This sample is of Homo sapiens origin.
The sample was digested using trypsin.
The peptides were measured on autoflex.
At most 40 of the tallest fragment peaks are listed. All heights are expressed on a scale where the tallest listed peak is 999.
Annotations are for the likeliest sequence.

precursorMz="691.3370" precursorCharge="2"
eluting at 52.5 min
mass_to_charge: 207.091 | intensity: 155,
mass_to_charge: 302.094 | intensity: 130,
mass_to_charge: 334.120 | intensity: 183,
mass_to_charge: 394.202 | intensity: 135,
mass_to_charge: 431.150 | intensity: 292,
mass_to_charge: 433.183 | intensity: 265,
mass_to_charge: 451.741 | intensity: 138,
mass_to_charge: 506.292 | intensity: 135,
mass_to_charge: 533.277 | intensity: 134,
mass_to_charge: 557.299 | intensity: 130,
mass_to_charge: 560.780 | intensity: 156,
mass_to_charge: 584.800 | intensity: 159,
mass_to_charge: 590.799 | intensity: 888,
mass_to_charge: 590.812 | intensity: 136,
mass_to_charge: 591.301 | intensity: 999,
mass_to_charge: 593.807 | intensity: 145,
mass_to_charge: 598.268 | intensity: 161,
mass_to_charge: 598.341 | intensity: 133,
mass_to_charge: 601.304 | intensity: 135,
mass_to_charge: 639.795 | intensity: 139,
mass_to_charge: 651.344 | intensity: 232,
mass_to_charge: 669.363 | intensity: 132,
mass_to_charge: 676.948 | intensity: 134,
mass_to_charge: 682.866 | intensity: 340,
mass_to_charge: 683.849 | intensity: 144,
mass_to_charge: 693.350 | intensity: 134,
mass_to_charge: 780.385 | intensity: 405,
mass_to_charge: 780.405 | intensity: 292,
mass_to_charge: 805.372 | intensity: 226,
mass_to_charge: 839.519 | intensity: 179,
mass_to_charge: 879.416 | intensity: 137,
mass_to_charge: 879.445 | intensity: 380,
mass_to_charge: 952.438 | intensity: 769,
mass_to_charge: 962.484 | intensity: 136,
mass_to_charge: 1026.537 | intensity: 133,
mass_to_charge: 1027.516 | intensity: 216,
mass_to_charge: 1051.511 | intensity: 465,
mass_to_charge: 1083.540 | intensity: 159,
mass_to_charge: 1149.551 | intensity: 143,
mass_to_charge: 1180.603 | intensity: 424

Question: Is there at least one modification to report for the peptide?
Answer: The answer is no.

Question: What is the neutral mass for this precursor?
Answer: Multiplying (m/z − 1.00728) by 2 gives a neutral mass of 1380.659 Da.

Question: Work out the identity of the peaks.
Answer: {"651.344": "y5", "780.385": "y6 +E", "879.445": "y7 +V", "1026.537": "y8 +F", "1083.540": "y9 +G", "1180.603": "y10 +P", "590.799": "y10 2+", "533.277": "y9-H2O 2+", "591.301": "y10 2+ isotope"}

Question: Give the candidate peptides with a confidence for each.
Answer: NSPGFVEYVVDR
Estimated confidence: 99%

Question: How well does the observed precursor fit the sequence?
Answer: Against the calculated m/z of 691.3410, the error is -5.7 ppm.

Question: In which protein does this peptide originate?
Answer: 26S proteasome non-ATPase regulatory subunit 5 (PSMD5, Q16401), residues 433 to 444.

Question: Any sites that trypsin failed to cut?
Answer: None were missed.